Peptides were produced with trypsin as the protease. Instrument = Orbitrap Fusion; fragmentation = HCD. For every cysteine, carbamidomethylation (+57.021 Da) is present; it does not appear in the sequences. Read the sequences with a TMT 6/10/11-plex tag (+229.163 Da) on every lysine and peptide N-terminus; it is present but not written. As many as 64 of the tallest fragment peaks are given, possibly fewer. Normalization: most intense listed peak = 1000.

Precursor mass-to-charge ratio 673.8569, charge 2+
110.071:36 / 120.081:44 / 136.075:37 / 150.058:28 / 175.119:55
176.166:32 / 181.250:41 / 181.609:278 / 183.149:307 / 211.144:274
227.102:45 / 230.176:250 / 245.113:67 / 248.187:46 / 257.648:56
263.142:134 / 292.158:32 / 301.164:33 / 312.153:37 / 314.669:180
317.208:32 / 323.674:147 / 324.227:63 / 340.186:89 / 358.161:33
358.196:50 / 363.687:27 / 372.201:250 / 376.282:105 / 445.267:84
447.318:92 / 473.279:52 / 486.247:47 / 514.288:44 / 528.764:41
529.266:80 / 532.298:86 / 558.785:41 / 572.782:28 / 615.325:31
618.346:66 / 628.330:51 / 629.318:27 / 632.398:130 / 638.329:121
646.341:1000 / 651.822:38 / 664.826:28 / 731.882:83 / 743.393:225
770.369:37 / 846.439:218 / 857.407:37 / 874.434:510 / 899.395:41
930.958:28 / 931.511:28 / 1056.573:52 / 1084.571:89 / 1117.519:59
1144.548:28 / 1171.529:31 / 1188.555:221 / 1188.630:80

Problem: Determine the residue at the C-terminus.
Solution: Residue: methionine (M).

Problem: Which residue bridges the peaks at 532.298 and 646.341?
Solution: The peaks are 114.043 apart, matching asparagine (N) with residue mass 114.043.

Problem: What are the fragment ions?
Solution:
150.058	y1
263.142	y2
473.279	y4
317.208	b1
445.267	b2
532.298	b3
646.341	b4
743.393	b5
874.434	b6
1084.571	b8
514.288	b3-H2O
628.330	b4-H2O
629.318	b4-NH3
857.407	b6-NH3
618.346	a4
846.439	a6
1056.573	a8
324.227	PII internal

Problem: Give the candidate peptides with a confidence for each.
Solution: {"SQSNPMPIIM": "99%"}